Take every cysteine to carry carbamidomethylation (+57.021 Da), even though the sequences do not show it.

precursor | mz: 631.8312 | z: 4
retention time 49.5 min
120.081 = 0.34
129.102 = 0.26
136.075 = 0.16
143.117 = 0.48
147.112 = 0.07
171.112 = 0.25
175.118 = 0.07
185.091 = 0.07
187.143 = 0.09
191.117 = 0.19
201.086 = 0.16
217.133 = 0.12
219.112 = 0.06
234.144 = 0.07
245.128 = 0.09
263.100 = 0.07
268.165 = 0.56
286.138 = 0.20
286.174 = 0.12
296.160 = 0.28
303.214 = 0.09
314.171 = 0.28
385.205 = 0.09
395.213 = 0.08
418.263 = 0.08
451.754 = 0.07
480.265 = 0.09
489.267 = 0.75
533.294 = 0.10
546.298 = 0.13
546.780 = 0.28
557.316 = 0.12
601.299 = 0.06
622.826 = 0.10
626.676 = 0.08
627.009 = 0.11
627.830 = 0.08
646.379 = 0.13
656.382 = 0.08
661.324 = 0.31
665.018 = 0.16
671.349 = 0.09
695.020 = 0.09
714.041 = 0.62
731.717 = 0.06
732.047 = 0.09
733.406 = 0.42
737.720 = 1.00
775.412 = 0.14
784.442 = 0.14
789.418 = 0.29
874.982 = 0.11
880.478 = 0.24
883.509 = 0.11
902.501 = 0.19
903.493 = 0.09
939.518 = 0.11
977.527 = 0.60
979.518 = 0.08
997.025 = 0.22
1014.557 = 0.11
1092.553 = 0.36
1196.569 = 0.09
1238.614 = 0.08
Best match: [Acetyl]-GTLAFDEYGRPFLIIKDQDRK (very strong)
Mods: acetylation on the N-terminus | Elemental formula: C115H178N30O34 | Monoisotopic mass: 2523.3122 Da | Explained intensity: 49% | From protein: T-complex protein 1 subunit epsilon (CCT5, P48643) | Residues: 5-25 | Organism: Homo sapiens
Peak identities: {"y18+++": 737.720, "y17+++": 714.041, "F immonium": 120.081, "y5": 661.324, "y6": 789.418, "b3-H2O": 296.160, "b3": 314.171, "y1-H2O": 129.102, "y16++": 997.025, "AF-CO internal": 191.117, "y7": 902.501, "y16+++": 665.018, "Y immonium": 136.075, "b2": 201.086, "y19+++": 775.412, "y4": 546.298, "a3": 286.174, "PF-CO internal": 217.133, "y14++": 874.982, "y15+++ iso1": 627.009, "y15++": 939.518, "PF internal": 245.128, "b4": 385.205, "y2": 303.214, "y6++": 395.213, "y15+++": 626.676, "y7++": 451.754, "y1": 147.112, "FD internal": 263.100, "AF internal": 219.112}

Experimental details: Source organism: Homo sapiens. The fragments were produced by HCD.